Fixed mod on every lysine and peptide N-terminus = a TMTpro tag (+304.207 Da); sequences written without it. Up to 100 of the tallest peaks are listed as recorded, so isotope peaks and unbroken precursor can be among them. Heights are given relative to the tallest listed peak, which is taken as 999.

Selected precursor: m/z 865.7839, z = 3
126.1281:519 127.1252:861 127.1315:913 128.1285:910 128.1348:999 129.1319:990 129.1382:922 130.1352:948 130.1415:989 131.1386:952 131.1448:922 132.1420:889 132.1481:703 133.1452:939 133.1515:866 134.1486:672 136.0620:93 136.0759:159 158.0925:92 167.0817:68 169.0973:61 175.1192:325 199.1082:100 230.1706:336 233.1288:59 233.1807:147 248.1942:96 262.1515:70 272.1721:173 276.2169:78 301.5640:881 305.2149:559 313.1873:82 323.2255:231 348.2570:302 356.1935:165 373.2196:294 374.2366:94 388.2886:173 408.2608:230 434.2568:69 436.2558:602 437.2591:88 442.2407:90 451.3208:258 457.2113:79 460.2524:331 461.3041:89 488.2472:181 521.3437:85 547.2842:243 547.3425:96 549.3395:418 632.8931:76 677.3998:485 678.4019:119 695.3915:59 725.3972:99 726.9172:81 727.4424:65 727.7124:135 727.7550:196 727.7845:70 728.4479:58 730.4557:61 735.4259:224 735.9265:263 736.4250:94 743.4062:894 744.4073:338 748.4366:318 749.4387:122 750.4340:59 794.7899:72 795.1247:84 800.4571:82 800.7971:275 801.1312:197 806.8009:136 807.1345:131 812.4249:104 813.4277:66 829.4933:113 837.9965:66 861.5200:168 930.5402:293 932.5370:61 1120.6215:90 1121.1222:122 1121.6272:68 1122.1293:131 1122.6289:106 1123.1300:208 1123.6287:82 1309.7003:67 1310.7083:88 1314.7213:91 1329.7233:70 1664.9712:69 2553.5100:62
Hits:
1. MLQALS(ph)PKQS(ph)PVSSPTR, 99%
Calculated mass: 2594.3190 Da; Share of listed intensity explained: 75%; Cleavages seen: 10 of 16; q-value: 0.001; From protein: Choline-phosphate cytidylyltransferase B (Pcyt1b, Q811Q9); Position in protein: 310-326; Order not shown by the fragments: S6-S10, P11-V12, P15-T16
Peak assignments: 126.1281 is reporter | 127.1252 is reporter | 127.1315 is reporter | 128.1285 is reporter | 128.1348 is reporter | 129.1319 is reporter | 129.1382 is reporter | 130.1352 is reporter | 130.1415 is reporter | 131.1386 is reporter | 131.1448 is reporter | 132.1420 is reporter | 132.1481 is reporter | 133.1452 is reporter | 133.1515 is reporter | 134.1486 is reporter | 158.0925 is y1-NH3 | 175.1192 is y1 | 305.2149 is intact tag | 313.1873 is int. LQA | 356.1935 is y3-NH3 | 373.2196 is y3 | 408.2608 is a1 | 436.2558 is b1 | 437.2591 is b1 isotope | 442.2407 is y4-H2O | 460.2524 is y4 | 521.3437 is a2 | 547.2842 is y5 | 549.3395 is b2 | 677.3998 is b3 | 678.4019 is b3 isotope | 725.3972 is y7-H2O | 730.4557 is b8-H3PO4 2+ | 735.4259 is y11-H3PO4 2+ | 735.9265 is y11-H3PO4 2+ isotope | 736.4250 is y11-H3PO4 2+ 2nd isotope | 743.4062 is y7 | 744.4073 is y7 isotope | 748.4366 is b4 | 749.4387 is b4 isotope | 812.4249 is y8-H3PO4 | 813.4277 is y8-H3PO4 isotope | 861.5200 is b5 | 930.5402 is b6-H3PO4

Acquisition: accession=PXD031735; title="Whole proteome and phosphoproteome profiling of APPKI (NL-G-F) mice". The sample was sourced from Mus musculus. Brain proteome and phosphoproteome of APP knock-in (NL-G-F) mice were profiled with TMT labelling and compared with wild type controls to understand molecular changes in amyloid pathology. The digest was prepared with trypsin. These are HCD spectra acquired on Q Exactive HF.